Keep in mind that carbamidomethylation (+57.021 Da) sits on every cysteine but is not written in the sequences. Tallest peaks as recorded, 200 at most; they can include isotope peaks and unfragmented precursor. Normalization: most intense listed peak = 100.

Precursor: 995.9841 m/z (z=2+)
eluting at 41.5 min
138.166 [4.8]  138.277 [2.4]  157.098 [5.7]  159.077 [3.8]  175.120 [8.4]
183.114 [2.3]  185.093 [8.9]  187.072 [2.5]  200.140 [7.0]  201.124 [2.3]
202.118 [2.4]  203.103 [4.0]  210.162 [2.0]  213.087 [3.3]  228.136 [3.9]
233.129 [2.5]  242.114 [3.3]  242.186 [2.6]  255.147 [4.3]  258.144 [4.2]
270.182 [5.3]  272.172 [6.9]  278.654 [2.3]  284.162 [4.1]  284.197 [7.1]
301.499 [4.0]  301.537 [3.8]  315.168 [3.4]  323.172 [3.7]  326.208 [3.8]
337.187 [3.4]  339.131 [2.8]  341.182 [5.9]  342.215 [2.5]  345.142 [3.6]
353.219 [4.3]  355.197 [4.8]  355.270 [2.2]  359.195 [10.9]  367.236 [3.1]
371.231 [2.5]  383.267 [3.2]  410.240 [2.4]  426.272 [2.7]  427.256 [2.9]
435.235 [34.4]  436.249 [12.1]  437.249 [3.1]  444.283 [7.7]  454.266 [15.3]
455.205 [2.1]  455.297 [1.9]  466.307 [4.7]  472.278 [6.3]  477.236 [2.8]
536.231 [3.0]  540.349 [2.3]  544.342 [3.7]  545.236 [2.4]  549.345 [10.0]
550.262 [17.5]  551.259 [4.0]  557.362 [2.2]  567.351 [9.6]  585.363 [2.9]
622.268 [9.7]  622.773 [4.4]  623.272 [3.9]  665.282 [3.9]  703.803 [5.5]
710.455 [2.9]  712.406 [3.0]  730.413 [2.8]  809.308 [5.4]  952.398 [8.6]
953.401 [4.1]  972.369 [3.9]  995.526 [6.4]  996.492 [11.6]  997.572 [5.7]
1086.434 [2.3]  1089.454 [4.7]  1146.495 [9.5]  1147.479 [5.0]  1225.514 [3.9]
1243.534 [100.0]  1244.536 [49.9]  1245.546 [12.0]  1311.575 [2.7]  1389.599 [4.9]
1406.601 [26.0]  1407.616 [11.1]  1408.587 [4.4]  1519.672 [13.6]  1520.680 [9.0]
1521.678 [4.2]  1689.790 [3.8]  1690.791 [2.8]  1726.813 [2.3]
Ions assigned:
1243.534 → y11
1244.536 → y11+i
435.235 → y3
1406.601 → y12
550.262 → y4
454.266 → b5-H2O
1519.672 → y13
1245.546 → y11+2i
1407.616 → y12+i
359.195 → b4
622.268 → y11^2
567.351 → b6-H2O
1146.495 → y10
1520.680 → y13+i
185.093 → b2-H2O
952.398 → y8
175.120 → y1
444.283 → a5
284.197 → int(GLL)
272.172 → y2
472.278 → b5
341.182 → b4-H2O
157.098 → int(VG)
703.803 → y12^2
270.182 → int(VGL)
1089.454 → y9
622.773 → y11^2+i
255.147 → y2-NH3
258.144 → int(TVG)
1521.678 → y13+2i
953.401 → y8+i
284.162 → b3-H2O
203.103 → b2
665.282 → y5
1225.514 → y11-H2O
623.272 → y11^2+2i
159.077 → int(SA)
1689.790 → y15
383.267 → int(VGLL)
536.231 → y9-H2O^2
585.363 → b6
1690.791 → y15+i
730.413 → b7-H2O
371.231 → int(TVGL)
545.236 → y9^2
183.114 → int(TV-H2O)
201.124 → int(TV)
557.362 → a6
455.205 → int(YPGH)
Candidate sequences:
1. TTVGLLYPGHSAEDDYPR - confident, 99%
Modified residues: none
Taxon: Streptomyces peucetius
Observed mass: 1989.954 Da
Residues whose order the peaks leave open: S11-E13

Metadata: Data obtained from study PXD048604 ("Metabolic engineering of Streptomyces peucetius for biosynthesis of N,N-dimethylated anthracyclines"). Sample source (organism): Streptomyces peucetius subsp. caesius. The digesting enzyme was trypsin. Instrument and fragmentation method: Q Exactive HF, HCD.